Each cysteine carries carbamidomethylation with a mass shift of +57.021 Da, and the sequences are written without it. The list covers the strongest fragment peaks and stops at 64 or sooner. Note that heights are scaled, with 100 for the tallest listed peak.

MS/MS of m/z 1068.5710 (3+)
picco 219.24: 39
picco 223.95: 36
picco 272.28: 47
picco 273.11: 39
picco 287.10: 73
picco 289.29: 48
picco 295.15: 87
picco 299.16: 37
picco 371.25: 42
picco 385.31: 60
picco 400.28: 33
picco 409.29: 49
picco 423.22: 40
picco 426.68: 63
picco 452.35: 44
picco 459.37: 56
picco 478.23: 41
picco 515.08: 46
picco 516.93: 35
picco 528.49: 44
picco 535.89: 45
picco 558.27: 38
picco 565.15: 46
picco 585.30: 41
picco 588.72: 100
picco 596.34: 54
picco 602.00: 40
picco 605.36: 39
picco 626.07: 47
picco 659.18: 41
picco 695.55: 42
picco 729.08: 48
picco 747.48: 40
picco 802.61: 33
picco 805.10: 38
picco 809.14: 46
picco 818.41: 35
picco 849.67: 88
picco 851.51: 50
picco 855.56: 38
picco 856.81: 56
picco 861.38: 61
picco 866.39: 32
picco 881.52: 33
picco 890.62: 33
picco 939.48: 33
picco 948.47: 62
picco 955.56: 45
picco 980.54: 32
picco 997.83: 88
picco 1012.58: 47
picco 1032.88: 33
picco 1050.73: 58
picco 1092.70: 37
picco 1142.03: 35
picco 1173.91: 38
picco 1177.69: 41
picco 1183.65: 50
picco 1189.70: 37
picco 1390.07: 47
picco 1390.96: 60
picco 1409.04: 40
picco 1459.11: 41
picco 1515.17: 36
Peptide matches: none found

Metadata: Digestion was done with trypsin. Fragmentation type: HCD. Expect fragment mass errors of up to 0.5 m/z.